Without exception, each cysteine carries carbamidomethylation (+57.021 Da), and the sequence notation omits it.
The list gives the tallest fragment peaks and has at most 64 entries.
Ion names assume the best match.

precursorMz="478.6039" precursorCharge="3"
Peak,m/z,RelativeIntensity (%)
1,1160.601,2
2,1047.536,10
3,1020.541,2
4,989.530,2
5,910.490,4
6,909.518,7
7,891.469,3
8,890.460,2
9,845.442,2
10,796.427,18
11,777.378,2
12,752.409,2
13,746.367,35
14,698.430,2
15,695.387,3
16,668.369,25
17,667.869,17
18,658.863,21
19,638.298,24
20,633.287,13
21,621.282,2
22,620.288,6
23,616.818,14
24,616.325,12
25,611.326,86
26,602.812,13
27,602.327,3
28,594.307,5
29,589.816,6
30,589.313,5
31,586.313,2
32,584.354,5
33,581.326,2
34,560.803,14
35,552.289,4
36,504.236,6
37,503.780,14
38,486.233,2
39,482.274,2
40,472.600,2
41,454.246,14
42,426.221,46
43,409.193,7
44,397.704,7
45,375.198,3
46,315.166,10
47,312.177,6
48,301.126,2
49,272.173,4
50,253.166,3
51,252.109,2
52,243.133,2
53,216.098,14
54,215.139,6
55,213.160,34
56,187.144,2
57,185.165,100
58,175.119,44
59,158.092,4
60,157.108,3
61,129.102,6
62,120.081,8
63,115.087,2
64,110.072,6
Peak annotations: 175.119 y1; 312.177 y2; 426.221 y3; 638.298 y5; 397.704 y6++; 454.246 y7++; 503.780 y8++; 560.803 y9++; 611.326 y10++; 667.869 y11++; 213.160 b2; 157.108 y1-H2O; 158.092 y1-NH3; 409.193 y3-NH3; 620.288 y5-H2O; 777.378 y6-NH3; 890.460 y7-NH3; 989.530 y8-NH3; 552.289 y9-NH3++; 602.812 y10-NH3++; 658.863 y11-H2O++; 185.165 a2; 472.600 parent-H2O+++; 187.144 int LT-CO; 215.139 int LT; 216.098 int TN; 252.109 int NH; 315.166 int TNV; 482.274 int LRPD; 110.072 immonium H; 668.369 y11++ isotope; 891.469 y7-NH3 isotope
Best hit: VLTNVLRPDNHR 99%
PTMs: none
Formula: C61H104N22O18
Theoretical neutral mass: 1432.7899 Da
Error: -0.0 ppm
Explained intensity: 74%
Cleavages seen: 10 of 11
From protein: Partitioning defective 6 homolog beta (PARD6B, Q9BYG5)
Protein's organism: Homo sapiens
Measured neutral mass: 1432.790 Da

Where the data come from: Species of origin: Homo sapiens. Fragmentation used: HCD.